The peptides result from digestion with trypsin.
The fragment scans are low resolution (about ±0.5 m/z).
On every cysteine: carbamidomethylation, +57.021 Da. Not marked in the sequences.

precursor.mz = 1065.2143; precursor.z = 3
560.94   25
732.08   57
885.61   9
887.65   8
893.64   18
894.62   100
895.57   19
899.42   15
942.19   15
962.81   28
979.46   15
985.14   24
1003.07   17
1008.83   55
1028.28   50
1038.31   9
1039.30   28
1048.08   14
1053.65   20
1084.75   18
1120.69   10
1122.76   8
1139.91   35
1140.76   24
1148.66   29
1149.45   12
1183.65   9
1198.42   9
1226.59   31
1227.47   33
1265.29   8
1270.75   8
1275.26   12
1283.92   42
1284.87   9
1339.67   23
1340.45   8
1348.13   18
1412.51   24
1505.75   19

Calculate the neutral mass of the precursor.
Computed: 3192.621 Da. Method: (m/z − 1.00728) × 3.

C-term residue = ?
It is arginine (R).

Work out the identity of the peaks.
[(560.94, "y9^2"), (732.08, "y12^2"), (885.61, "y15-H2O^2"), (893.64, "y7"), (894.62, "y15^2"), (899.42, "b24^3"), (942.19, "y24^3"), (962.81, "y16^2"), (985.14, "y25^3"), (1008.83, "y26^3"), (1028.28, "y17^2"), (1084.75, "y18^2"), (1120.69, "y9"), (1148.66, "y19^2"), (1198.42, "y20^2"), (1226.59, "y21^2"), (1265.29, "b23^2"), (1270.75, "b12"), (1283.92, "y22^2"), (1348.13, "b24^2 or y23^2"), (1412.51, "y24^2"), (1505.75, "b27^2")]

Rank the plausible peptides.
GLAEEQNGVQLMK(+8)PIDNLDNLLDR(+10)ANER(+10)
Estimated confidence: high

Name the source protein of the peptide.
Fructose-bisphosphate aldolase class 1 (fda, A6QK93), residues 105 to 132.